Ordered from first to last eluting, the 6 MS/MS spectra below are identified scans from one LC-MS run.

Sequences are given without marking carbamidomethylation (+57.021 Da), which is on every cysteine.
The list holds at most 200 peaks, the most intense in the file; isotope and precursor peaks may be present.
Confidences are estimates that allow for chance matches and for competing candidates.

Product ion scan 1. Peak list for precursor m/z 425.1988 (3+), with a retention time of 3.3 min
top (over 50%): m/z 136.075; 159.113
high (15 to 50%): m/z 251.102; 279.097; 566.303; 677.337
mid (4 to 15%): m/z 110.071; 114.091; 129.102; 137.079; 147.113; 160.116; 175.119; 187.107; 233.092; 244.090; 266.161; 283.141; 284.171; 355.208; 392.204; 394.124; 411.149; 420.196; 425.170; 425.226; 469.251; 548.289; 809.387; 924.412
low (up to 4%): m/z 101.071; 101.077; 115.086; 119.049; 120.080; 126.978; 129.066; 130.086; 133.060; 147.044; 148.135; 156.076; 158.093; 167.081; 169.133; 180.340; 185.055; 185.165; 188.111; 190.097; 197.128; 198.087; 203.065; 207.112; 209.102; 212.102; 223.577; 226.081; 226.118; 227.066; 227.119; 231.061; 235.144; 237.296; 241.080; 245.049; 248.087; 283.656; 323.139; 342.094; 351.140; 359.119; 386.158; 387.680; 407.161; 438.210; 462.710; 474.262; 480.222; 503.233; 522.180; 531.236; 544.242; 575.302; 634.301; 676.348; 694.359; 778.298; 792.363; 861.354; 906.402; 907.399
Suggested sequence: SVYDDQPNAHK - very strong
Matched intensity: 77%
Cleavages seen: 9 of 10
Peak annotations: 101.071 [imm Q], 110.071 [imm H], 129.102 [y1-H2O], 130.086 [y1-NH3], 136.075 [imm Y], 137.079 [imm Y 13C], 147.113 [y1], 159.113 [a2], 160.116 [a2 13C], 187.107 [b2], 188.111 [b2 13C], 203.065 [int. DD-CO], 209.102 [int. AH], 212.102 [int. PN], 226.118 [int. QP], 231.061 [int. DD], 244.090 [int. DQ], 251.102 [int. YD-CO], 266.161 [y2-H2O], 279.097 [int. YD], 283.141 [int. PNA], 283.656 [y5++], 284.171 [y2], 355.208 [y3], 359.119 [int. DDQ], 394.124 [int. YDD], 420.196 [int. PNAH], 462.710 [y8++], 469.251 [y4], 522.180 [int. YDDQ], 544.242 [y9++], 566.303 [y5], 677.337 [y6-NH3], 694.359 [y6], 792.363 [y7-NH3], 809.387 [y7], 906.402 [y8-H2O], 924.412 [y8]

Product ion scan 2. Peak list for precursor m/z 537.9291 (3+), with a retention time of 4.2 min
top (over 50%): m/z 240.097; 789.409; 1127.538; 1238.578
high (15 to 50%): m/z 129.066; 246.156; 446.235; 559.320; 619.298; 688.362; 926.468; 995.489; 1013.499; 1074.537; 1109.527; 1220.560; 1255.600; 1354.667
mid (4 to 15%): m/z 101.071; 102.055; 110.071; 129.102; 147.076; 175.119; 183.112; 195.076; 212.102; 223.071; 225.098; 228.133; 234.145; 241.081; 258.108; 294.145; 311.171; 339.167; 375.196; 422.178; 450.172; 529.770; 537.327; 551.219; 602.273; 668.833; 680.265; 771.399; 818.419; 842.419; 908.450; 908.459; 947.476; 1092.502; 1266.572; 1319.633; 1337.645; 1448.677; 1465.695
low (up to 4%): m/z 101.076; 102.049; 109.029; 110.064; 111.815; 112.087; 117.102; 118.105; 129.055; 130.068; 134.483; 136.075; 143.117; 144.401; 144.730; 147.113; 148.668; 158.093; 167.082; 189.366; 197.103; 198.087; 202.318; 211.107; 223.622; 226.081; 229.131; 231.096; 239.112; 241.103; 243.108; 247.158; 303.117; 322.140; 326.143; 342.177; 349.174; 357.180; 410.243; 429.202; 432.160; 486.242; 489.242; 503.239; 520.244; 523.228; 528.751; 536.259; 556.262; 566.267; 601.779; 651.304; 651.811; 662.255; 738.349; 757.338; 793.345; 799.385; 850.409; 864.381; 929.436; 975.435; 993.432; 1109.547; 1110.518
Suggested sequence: EQVQNSHTELAEAR - very strong
Matched intensity: 71%
Cleavages seen: 12 of 13
Peak annotations: 101.071 [imm Q], 102.055 [a1], 110.071 [imm H], 112.087 [imm R-NH3], 158.093 [y1-NH3], 175.119 [y1], 197.103 [int. SH-CO], 223.622 [y4++], 225.098 [int. SH], 228.133 [int. QV], 229.131 [y2-NH3], 231.096 [int. TE], 239.112 [int. HT], 240.097 [b2-H2O], 241.081 [b2-NH3], 241.103 [b2-H2O 13C], 243.108 [int. QN], 246.156 [y2], 247.158 [y2 13C], 258.108 [b2], 326.143 [int. SHT], 339.167 [b3-H2O], 342.177 [int. VQN], 357.180 [b3], 375.196 [y3], 446.235 [y4], 559.320 [y5], 619.298 [b11++], 668.833 [y12-H2O++], 688.362 [y6], 771.399 [y7-H2O], 789.409 [y7], 908.459 [y8-H2O], 926.468 [y8], 995.489 [y9-H2O], 1013.499 [y9], 1109.527 [y10-H2O], 1127.538 [y10], 1220.560 [b11-NH3], 1238.578 [y11-NH3], 1255.600 [y11], 1337.645 [y12-NH3], 1354.667 [y12], 1465.695 [y13-NH3]

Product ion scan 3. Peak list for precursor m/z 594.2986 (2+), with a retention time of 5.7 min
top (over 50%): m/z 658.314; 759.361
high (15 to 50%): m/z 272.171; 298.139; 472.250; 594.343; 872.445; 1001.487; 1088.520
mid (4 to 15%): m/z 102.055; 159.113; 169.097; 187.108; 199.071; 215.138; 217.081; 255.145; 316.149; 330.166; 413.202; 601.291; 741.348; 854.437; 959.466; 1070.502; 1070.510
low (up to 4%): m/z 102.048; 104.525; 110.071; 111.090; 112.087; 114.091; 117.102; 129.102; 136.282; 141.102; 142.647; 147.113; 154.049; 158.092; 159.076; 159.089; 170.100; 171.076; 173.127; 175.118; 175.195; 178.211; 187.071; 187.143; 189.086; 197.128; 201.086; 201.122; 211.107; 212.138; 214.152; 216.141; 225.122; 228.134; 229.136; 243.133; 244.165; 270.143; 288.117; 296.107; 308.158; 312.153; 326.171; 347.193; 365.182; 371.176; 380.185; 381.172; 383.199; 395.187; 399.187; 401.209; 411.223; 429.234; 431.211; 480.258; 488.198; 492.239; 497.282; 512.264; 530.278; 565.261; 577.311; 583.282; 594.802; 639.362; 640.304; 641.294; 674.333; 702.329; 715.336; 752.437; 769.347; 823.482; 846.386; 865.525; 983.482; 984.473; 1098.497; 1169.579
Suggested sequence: VSELTGEAEPR - very strong
Matched intensity: 84%
Cleavages seen: 10 of 10
Peak annotations: 102.055 [imm E], 112.087 [imm R-NH3], 158.092 [y1-NH3], 159.076 [int. TG], 159.113 [a2], 169.097 [b2-H2O], 170.100 [b2-H2O 13C], 175.118 [y1], 187.071 [int. GE], 187.108 [b2], 187.143 [int. LT-CO], 189.086 [int. SE-CO], 197.128 [int. LT-H2O], 199.071 [int. SE-H2O], 201.086 [int. EA], 215.138 [int. LT], 216.141 [int. LT 13C], 217.081 [int. SE], 225.122 [int. EL-H2O], 243.133 [int. EL], 255.145 [y2-NH3], 272.171 [y2], 288.117 [int. TGE], 298.139 [b3-H2O], 312.153 [int. SEL-H2O], 316.149 [b3], 330.166 [int. SEL], 371.176 [y7-H2O++], 380.185 [y7++], 383.199 [y3-H2O], 401.209 [y3], 411.223 [b4-H2O], 429.234 [b4], 431.211 [int. SELT], 472.250 [y4], 492.239 [y9-H2O++], 512.264 [b5-H2O], 530.278 [b5], 583.282 [y5-H2O], 601.291 [y5], 640.304 [y6-H2O], 658.314 [y6], 741.348 [y7-H2O], 759.361 [y7], 854.437 [y8-H2O], 872.445 [y8], 983.482 [y9-H2O], 1001.487 [y9], 1070.510 [y10-H2O], 1088.520 [y10]

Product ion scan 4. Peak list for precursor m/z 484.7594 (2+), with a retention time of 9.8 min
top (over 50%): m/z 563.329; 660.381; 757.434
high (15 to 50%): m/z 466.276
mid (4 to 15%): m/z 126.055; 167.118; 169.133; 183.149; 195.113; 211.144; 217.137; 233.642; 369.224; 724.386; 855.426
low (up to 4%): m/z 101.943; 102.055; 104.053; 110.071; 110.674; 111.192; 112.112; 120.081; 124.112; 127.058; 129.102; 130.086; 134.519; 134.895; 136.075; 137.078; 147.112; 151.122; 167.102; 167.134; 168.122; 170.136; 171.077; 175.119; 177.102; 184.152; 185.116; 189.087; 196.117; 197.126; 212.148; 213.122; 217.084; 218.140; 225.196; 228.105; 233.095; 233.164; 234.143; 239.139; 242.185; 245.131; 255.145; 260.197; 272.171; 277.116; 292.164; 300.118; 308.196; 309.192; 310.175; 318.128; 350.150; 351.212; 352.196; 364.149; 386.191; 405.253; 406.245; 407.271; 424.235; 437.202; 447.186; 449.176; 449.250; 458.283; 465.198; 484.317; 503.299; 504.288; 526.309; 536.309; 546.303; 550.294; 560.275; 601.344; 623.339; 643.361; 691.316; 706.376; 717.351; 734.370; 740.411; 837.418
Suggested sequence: LMTSEFLK - strong
Matched intensity: 9%
Cleavages seen: 6 of 7
Peak annotations: 102.055 [imm E], 104.053 [imm M], 120.081 [imm F], 129.102 [y1-H2O], 130.086 [y1-NH3], 147.112 [y1], 217.137 [a2], 218.140 [a2 13C], 242.185 [y2-H2O], 245.131 [b2], 260.197 [y2], 536.309 [y4], 623.339 [y5], 691.316 [b6-H2O], 706.376 [y6-H2O], 724.386 [y6], 837.418 [y7-H2O], 855.426 [y7]

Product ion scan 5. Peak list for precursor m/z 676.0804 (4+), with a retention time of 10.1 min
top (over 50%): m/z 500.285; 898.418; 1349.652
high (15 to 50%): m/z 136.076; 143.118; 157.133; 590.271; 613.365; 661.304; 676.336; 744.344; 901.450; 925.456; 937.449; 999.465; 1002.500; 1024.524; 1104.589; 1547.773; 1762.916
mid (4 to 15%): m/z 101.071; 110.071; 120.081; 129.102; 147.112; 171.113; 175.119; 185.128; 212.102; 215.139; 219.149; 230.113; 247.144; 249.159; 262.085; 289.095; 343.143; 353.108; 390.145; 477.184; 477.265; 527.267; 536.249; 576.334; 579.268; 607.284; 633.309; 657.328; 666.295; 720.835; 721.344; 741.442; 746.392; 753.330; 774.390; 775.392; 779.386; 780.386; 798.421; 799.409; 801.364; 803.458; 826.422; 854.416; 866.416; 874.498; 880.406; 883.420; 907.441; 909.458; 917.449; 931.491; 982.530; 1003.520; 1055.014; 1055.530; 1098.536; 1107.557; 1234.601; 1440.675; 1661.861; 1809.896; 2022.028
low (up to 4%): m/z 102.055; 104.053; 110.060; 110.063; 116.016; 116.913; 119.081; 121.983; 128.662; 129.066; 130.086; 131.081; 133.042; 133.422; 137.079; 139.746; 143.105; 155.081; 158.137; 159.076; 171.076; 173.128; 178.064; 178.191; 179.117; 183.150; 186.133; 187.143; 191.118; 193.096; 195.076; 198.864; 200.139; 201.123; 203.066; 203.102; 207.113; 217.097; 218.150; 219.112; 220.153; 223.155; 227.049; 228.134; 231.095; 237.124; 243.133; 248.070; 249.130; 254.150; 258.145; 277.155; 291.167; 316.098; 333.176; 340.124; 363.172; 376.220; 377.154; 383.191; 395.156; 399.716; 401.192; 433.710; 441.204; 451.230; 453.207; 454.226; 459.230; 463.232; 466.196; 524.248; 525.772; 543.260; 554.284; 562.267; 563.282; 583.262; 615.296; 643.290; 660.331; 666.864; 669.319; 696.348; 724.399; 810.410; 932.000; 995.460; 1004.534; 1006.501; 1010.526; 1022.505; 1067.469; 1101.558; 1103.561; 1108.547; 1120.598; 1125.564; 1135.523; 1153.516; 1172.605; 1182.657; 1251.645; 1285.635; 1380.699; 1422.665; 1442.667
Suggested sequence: AVSDGYSCVTLGGDHSLAIGTISGHAR - strong
Matched intensity: 15%
Cleavages seen: 14 of 26
Peak annotations: 110.071 [imm H], 133.042 [imm C(cam)], 136.076 [imm Y], 137.079 [imm Y 13C], 143.118 [a2], 171.113 [b2], 175.119 [y1], 258.145 [b3], 399.716 [y8++], 527.267 [y5], 746.392 [y15++], 798.421 [y8], 931.491 [y19++], 932.000 [y19++ 13C], 982.530 [y10], 1002.500 [y20-H2O++], 1055.014 [y21++], 1135.523 [b11-H2O], 1153.516 [b11], 1182.657 [y12], 1661.861 [y17], 1762.916 [y18], 2022.028 [y20]

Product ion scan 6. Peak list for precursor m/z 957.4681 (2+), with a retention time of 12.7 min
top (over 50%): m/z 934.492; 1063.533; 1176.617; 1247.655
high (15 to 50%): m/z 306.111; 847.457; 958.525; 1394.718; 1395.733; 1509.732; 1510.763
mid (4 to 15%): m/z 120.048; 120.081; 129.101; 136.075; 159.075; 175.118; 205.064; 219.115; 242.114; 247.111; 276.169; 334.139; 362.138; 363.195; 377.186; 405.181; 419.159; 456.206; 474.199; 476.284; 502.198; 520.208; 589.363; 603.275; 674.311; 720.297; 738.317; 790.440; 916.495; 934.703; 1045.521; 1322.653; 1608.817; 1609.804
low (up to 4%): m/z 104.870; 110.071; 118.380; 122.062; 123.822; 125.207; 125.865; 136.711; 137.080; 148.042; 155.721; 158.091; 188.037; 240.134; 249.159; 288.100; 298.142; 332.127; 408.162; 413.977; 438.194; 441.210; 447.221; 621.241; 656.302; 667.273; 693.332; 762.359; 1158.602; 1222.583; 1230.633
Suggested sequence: TGM(ox)VDFALESGGGSILSTR - very strong
Matched intensity: 83%
Cleavages seen: 15 of 18
Peak annotations: 120.081 [imm F], 158.091 [y1-NH3], 159.075 [b2], 175.118 [y1], 205.064 [int. GM(ox)], 219.115 [int. M(ox)V-CO], 242.114 [b3-CH4SO], 247.111 [int. M(ox)V], 276.169 [y2], 288.100 [b3-H2O], 306.111 [b3], 334.139 [int. DFA], 362.138 [int. M(ox)VD], 363.195 [y3], 377.186 [a4], 405.181 [b4], 419.159 [int. GM(ox)VD], 447.221 [int. DFAL], 456.206 [b5-CH4SO], 476.284 [y4], 502.198 [b5-H2O], 520.208 [b5], 589.363 [y5], 603.275 [b6-CH4SO], 667.273 [b6], 674.311 [b7-CH4SO], 720.297 [b7-H2O], 738.317 [b7], 790.440 [y8], 847.457 [y9], 916.495 [y10-H2O], 934.492 [y10], 1045.521 [y11-H2O], 1063.533 [y11], 1158.602 [y12-H2O], 1176.617 [y12], 1230.633 [y13-NH3], 1247.655 [y13], 1394.718 [y14], 1395.733 [y14 13C], 1509.732 [y15], 1608.817 [y16]

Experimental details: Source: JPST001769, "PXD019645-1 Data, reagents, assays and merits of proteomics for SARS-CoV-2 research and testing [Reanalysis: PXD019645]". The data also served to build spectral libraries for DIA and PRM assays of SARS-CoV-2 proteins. Cell line proteomes, likely fractionated for deep coverage and in part stable isotope labelled; LC-MS/MS on Orbitrap Fusion Lumos; reprocessed with MaxQuant. Digestion enzyme: trypsin. Instrument used: Orbitrap Fusion Lumos.